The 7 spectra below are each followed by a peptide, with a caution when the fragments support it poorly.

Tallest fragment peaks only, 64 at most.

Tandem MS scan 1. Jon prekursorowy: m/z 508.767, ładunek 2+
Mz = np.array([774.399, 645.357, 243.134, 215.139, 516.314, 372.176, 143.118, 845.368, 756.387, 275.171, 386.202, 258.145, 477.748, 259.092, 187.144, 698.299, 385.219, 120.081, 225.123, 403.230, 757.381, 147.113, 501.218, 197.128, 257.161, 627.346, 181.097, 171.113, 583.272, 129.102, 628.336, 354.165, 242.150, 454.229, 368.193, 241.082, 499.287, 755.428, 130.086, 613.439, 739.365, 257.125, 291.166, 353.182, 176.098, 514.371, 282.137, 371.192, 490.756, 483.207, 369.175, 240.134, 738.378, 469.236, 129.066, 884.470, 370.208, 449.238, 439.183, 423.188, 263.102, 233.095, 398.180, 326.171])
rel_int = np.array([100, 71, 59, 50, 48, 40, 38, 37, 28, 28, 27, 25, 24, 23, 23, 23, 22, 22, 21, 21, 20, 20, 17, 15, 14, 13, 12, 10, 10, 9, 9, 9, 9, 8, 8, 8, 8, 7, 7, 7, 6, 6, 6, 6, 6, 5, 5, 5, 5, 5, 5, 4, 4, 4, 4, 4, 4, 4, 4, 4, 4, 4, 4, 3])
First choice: [Formyl]-TIEELQQK
Confidence: 80%
Other candidates: T[Formyl]IEELQQK (10%)
Positional isomers that this scan does not fully resolve.
Measured neutral mass: 1015.519 Da
Labelled peaks, assuming the first:
  147.113 y1
  275.171 y2
  403.230 y3
  516.314 y4
  645.357 y5
  774.399 y6
  243.134 b2
  372.176 b3
  501.218 b4
  129.102 y1-H2O
  130.086 y1-NH3
  257.161 y2-H2O
  258.145 y2-NH3
  385.219 y3-H2O
  386.202 y3-NH3
  499.287 y4-NH3
  627.346 y5-H2O
  628.336 y5-NH3
  756.387 y6-H2O
  225.123 b2-H2O
  354.165 b3-H2O
  483.207 b4-H2O
  215.139 a2
  241.082 EE-H2O internal
  242.150 LQ internal
  257.125 QQ internal
  259.092 EE internal
  353.182 ELQ-H2O internal
  370.208 LQQ internal
  371.192 ELQ internal

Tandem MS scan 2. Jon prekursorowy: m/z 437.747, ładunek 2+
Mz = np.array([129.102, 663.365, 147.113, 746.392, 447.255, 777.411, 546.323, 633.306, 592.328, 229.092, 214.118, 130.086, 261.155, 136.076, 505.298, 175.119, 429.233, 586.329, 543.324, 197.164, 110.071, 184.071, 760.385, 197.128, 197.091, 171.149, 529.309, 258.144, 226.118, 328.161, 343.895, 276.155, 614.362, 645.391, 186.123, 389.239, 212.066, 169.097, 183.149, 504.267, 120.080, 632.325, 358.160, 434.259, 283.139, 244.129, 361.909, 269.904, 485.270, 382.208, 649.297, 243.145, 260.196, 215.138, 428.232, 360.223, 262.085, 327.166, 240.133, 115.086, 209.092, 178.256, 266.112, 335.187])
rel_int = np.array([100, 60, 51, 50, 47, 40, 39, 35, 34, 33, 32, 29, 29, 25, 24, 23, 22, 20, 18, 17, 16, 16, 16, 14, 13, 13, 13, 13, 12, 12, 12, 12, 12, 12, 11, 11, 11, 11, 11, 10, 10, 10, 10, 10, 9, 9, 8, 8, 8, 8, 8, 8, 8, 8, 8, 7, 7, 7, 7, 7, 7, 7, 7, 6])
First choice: KIEDLEK
Confidence: 90%
Theoretical neutral mass: 873.4807 Da | Measured neutral mass: 873.479 Da | Order not fixed by the main ion series: none
Labelled peaks:
  147.113 y1
  276.155 y2
  389.239 y3
  504.267 y4
  633.306 y5
  746.392 y6
  129.102 y1-H2O
  130.086 y1-NH3
  258.144 y2-H2O
  429.233 prec-NH3++
Probably co-isolated: NNVVSVNK/2 at m/z 437.24, with b2 229.092, y2 261.155, b3 328.161, y3 360.223, y4 447.255, y5 546.323, y6 645.391

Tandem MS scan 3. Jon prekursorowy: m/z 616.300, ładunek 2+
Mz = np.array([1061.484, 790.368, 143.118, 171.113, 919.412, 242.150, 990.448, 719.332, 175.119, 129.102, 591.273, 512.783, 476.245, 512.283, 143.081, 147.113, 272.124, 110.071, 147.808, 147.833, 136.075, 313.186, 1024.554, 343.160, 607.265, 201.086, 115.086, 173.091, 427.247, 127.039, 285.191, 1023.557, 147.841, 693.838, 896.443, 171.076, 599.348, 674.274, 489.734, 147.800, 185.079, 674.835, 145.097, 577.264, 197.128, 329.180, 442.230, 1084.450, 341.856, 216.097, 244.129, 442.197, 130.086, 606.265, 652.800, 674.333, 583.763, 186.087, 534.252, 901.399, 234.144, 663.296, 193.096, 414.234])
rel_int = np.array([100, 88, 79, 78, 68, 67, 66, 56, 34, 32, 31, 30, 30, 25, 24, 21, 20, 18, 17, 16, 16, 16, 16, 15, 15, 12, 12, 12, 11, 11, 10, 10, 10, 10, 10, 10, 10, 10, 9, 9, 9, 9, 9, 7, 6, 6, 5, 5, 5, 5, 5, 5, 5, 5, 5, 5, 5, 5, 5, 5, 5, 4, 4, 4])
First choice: AVAAEAQDTAT[Formyl]R
Confidence: 45%
Other candidates: AVAAEAQDT[Formyl]ATR (45%)
Positional isomers that this scan does not fully resolve.
Measured neutral mass: 1230.585 Da
Labelled peaks, assuming the first:
  175.119 y1
  476.245 y4
  591.273 y5
  719.332 y6
  790.368 y7
  919.412 y8
  990.448 y9
  1061.484 y10
  171.113 b2
  242.150 b3
  313.186 b4
  442.230 b5
  901.399 y8-H2O
  143.118 a2
  285.191 a4
  414.234 a5
  115.086 AA-CO internal
  143.081 AA internal
  145.097 TA-CO internal
  173.091 TA internal
  201.086 AE internal
  272.124 AAE internal
  343.160 AAEA internal

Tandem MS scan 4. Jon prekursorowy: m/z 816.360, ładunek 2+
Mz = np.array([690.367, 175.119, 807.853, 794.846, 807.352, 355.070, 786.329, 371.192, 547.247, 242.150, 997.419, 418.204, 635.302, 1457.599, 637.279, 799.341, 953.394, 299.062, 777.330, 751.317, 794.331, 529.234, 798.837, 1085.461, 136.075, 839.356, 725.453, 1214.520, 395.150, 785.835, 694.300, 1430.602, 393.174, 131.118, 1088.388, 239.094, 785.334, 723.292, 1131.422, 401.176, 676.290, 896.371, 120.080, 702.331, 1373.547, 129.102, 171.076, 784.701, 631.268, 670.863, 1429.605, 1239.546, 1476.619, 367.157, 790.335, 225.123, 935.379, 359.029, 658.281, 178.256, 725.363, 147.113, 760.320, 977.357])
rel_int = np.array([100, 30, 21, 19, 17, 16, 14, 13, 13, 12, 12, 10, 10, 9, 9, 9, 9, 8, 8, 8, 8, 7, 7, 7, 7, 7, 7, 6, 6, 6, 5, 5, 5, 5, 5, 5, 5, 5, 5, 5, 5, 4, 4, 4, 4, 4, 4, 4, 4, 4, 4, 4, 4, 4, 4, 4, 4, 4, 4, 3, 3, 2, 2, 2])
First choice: LQELEGTYEENER with a sodium ion in place of a proton (+21.982 Da); the site is not settled
Confidence: 90%
Measured neutral mass: 1630.705 Da
Labelled peaks:
  175.119 y1
  418.204 y3
  547.247 y4
  676.290 y5
  839.356 y6
  997.419 y8
  1239.546 y10
  242.150 b2
  393.174 b3
  635.302 b5
  1214.520 b10
  1457.599 b12
  401.176 y3-NH3
  529.234 y4-H2O
  658.281 y5-H2O
  1373.547 y11-NH3
  225.123 b2-NH3
  1429.605 a12
  807.352 prec-H2O++
  807.853 prec-NH3++
  136.075 Y immonium
  1430.602 a12 iso1

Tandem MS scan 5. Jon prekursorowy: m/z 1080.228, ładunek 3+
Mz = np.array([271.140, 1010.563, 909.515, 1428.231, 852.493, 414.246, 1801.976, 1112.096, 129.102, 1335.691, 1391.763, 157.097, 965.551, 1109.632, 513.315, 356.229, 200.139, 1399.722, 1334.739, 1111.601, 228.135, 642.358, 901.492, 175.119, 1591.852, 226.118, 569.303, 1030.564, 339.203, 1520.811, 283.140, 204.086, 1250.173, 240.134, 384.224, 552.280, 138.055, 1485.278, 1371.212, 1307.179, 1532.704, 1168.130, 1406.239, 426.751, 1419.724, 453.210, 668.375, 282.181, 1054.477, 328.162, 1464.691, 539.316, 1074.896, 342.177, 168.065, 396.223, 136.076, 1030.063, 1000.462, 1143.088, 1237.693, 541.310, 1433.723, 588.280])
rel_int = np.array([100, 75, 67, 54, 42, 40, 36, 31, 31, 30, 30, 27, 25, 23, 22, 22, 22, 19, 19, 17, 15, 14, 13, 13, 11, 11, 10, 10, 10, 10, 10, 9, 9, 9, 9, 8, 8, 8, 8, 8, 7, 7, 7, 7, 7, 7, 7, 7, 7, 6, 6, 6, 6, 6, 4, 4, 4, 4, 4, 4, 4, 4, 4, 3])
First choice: GVNIGGAGS[Formyl]YIYEKPLAEGPQVTGPIEVPAAR
Confidence: 85%
Other candidates: anything else (15%)
Theoretical neutral mass: 3237.6670 Da | Measured neutral mass: 3237.662 Da | Order not fixed by the main ion series: G1-V2, S9-Y10, E13-K14, P15-L16, P25-I26, P29-A31
Labelled peaks:
  175.119 y1
  414.246 y4
  513.315 y5
  642.358 y6
  852.493 y8
  426.751 y8++
  909.515 y9
  1010.563 y10
  1109.632 y11
  1237.693 y12
  1334.739 y13
  1391.763 y14
  1520.811 y15
  1591.852 y16
  1801.976 y18
  901.492 y18++
  1030.063 y20++
  1111.601 y21++
  1168.130 y22++
  1307.179 y24++
  1335.691 y25++
  1371.212 y26++
  1399.722 y27++
  1428.231 y28++
  157.097 b2
  271.140 b3
  384.224 b4
  569.303 b7
  1419.724 y28-NH3++
  552.280 b7-NH3
  129.102 a2
  356.229 a4
  541.310 a7
  200.139 NI-CO internal
  226.118 PQ internal
  228.135 NI internal
  240.134 PAA internal
  282.181 PLA internal
  283.140 GPQ internal
  339.203 VPAA internal
  342.177 NIGG internal
  136.076 Y immonium
  1112.096 y21++ iso1

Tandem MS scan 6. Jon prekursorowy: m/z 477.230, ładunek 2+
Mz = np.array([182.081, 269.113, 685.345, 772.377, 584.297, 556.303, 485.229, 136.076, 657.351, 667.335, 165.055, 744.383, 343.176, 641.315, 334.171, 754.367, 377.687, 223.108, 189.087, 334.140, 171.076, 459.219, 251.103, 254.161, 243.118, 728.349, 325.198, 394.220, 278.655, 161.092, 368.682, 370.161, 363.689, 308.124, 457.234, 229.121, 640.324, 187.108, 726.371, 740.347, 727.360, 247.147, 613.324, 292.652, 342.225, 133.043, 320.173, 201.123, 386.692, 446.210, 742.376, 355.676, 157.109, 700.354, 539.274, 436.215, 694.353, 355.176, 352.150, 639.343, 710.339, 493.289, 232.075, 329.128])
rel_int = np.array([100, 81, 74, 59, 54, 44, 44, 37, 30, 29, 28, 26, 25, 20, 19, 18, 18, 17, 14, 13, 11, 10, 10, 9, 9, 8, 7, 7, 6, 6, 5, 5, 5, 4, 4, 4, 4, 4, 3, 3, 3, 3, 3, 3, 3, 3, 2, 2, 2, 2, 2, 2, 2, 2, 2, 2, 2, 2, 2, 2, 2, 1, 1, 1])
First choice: RPAC[Carbamidomethyl]VTSY
Confidence: 99%
Theoretical neutral mass: 952.4437 Da | Measured neutral mass: 952.445 Da | Order not fixed by the main ion series: R1-P2
Labelled peaks:
  182.081 y1
  269.113 y2
  370.161 y3
  254.161 b2
  325.198 b3
  485.229 b4
  243.118 b4++
  584.297 b5
  292.652 b5++
  685.345 b6
  343.176 b6++
  772.377 b7
  386.692 b7++
  251.103 y2-H2O
  352.150 y3-H2O
  667.335 b6-H2O
  334.171 b6-H2O++
  754.367 b7-H2O
  377.687 b7-H2O++
  457.234 a4
  556.303 a5
  657.351 a6
  744.383 a7
  161.092 TS-CO internal
  171.076 TS-H2O internal
  189.087 TS internal
  201.123 VT internal
  232.075 AC[Carbamidomethyl] internal
  329.128 PAC[Carbamidomethyl] internal
  133.043 C(cam) immonium
  136.076 Y immonium

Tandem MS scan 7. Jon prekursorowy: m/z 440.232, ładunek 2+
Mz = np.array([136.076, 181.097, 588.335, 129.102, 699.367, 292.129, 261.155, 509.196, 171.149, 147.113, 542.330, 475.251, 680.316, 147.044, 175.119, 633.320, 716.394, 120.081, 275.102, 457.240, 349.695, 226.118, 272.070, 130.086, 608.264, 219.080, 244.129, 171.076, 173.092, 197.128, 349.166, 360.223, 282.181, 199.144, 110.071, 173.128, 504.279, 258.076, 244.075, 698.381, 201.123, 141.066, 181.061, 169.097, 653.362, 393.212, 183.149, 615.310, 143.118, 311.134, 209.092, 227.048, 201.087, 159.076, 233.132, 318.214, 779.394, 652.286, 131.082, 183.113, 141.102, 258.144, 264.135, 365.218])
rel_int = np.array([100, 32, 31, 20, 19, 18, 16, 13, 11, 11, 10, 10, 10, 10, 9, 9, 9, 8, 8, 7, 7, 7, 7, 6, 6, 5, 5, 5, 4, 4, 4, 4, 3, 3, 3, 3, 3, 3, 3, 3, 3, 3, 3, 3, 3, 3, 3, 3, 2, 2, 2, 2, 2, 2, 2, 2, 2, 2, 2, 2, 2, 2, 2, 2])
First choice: YQIS[Formyl]VNK
Confidence: 90%
Theoretical neutral mass: 878.4498 Da | Measured neutral mass: 878.449 Da | Order not fixed by the main ion series: none
Labelled peaks:
  147.113 y1
  261.155 y2
  360.223 y3
  475.251 y4
  588.335 y5
  716.394 y6
  292.129 b2
  129.102 y1-H2O
  130.086 y1-NH3
  244.129 y2-NH3
  457.240 y4-H2O
  698.381 y6-H2O
  699.367 y6-NH3
  349.695 y6-H2O++
  275.102 b2-NH3
  264.135 a2
  136.076 Y immonium

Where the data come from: Sample organism: Homo sapiens. Protease used: trypsin. The peptides were measured on Orbitrap Fusion Lumos.